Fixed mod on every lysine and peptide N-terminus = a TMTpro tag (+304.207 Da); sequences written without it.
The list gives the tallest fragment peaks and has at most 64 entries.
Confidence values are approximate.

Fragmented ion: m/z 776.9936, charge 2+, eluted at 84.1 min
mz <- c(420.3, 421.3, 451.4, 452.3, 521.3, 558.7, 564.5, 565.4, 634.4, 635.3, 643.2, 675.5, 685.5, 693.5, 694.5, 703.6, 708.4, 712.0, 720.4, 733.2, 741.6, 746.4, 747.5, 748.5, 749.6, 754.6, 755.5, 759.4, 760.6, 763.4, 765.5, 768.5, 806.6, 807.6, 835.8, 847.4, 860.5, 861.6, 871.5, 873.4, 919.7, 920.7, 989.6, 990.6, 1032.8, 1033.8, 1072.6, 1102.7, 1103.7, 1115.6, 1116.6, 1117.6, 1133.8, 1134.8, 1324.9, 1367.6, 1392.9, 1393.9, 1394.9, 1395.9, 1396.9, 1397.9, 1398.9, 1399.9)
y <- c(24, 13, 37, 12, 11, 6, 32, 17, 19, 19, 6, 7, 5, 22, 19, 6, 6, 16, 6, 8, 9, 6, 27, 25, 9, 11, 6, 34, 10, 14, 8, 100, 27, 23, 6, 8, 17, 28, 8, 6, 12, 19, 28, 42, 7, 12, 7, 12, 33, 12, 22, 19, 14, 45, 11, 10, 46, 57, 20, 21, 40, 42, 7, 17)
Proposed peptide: SEILIELK - 99%
PTMs: only the fixed ones | Elemental formula: C59[13C]14H127N11[15N]4O20 | Precursor mass error: -0.4 ppm | Matched intensity: 22% | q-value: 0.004 | Residues the ladder does not order: S1-E2
Interpreted peaks:
451.4,y1
452.3,y1 13C
521.3,b2
564.5,y2
634.4,b3
675.5,y3-H2O
693.5,y3
747.5,b4
806.6,y4
860.5,b5
919.7,y5
989.6,b6
1032.8,y6
1102.7,b7

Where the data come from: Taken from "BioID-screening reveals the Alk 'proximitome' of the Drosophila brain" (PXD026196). The sample under study is from Drosophila melanogaster. The study maps proteins in proximity to the receptor tyrosine kinase Alk in the Drosophila larval brain by in vivo proximity labelling with BirA*, TurboID and miniTurbo fused to endogenous Alk via CRISPR/Cas9 knock-in. Biotinylated proteins were enriched on streptavidin and quantified by multiplexed TMTpro LC-MS/MS against control brains. Experimental condition: material: larval brain; extract: streptavidin pull-down of biotinylated proteins. Cleavage enzyme: trypsin. Fragmentation was carried out by CID, with Orbitrap Fusion Lumos as the instrument. The fragment scans are low resolution (about ±0.5 m/z).